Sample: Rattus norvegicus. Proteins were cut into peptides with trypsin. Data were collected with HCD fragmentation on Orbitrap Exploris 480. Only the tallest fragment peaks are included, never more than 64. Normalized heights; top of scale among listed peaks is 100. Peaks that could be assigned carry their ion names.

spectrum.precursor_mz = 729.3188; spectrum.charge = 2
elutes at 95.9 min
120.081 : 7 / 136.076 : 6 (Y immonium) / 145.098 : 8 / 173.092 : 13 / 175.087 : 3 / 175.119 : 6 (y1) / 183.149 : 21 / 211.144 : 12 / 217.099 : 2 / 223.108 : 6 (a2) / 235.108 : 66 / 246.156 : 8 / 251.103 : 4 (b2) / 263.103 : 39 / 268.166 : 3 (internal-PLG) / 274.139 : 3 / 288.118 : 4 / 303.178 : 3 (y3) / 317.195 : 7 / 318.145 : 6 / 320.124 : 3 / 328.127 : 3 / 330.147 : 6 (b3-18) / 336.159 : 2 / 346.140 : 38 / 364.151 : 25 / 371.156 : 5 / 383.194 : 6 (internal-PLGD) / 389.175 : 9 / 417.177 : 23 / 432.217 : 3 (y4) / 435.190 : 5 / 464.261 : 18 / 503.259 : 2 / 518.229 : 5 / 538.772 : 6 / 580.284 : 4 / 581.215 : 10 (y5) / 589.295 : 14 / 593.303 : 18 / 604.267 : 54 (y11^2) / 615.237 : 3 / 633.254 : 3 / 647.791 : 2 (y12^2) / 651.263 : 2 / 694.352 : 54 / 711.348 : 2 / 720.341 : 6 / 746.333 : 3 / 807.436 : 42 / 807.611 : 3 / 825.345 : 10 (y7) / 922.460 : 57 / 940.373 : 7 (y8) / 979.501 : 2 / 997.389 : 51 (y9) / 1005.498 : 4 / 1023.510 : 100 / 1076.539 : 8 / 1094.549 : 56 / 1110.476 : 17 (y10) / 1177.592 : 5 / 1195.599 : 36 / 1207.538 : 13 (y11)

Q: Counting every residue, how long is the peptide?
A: Length: 13 residues.

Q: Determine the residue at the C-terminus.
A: Arginine, written R.

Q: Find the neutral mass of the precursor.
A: 1456.623 Da, i.e. (m/z − 1.00728) × 2.

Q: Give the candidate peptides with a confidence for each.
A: YSPLGDMLC[Methylthio]EAGR
Confidence: 0.99
Other candidates: none
Probable co-eluting peptide: DFTATDLTEFAAR (2+, m/z 729.35): y2 (246.156), b2 (263.103), y3 (317.195), b3 (364.151), b4 (435.190), y4 (464.261), y5 (593.303), b6 (651.263), y6 (694.352), y7 (807.436), y8 (922.460), y9 (1023.510), y10 (1094.549), y11 (1195.599)